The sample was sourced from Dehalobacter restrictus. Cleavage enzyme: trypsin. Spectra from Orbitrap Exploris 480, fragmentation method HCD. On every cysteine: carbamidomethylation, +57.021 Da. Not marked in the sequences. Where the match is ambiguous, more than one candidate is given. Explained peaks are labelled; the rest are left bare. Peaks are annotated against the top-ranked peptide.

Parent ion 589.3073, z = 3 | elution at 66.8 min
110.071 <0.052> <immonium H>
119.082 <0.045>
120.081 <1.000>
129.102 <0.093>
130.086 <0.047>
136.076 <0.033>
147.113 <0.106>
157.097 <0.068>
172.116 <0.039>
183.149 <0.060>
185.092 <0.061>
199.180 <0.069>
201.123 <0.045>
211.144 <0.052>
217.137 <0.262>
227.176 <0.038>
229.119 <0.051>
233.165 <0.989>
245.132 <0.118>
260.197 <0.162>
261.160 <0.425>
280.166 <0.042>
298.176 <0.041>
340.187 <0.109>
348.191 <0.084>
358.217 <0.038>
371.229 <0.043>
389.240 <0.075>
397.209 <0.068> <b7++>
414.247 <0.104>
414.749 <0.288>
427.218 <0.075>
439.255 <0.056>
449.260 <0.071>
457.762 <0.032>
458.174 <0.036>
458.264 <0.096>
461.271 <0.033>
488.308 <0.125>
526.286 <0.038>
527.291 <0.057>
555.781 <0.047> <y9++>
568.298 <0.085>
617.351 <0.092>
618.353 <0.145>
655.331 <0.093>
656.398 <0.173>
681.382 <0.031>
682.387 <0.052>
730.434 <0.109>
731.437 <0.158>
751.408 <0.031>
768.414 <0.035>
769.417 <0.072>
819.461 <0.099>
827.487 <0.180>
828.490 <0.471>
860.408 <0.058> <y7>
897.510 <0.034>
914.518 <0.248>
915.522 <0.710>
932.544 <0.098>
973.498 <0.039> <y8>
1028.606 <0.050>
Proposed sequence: TQVDLVHLAEEVEQR 60%
Observed mass: 1764.900 Da
Probably mixed in: FLSPLEVELK, charge 2, m/z 587.84; its peaks: y1 147.11, y2 260.20, b2 261.16, b3 348.19, y3 389.24, y4 488.31, y5 617.35, y6 730.43, y7 827.49, y8 914.52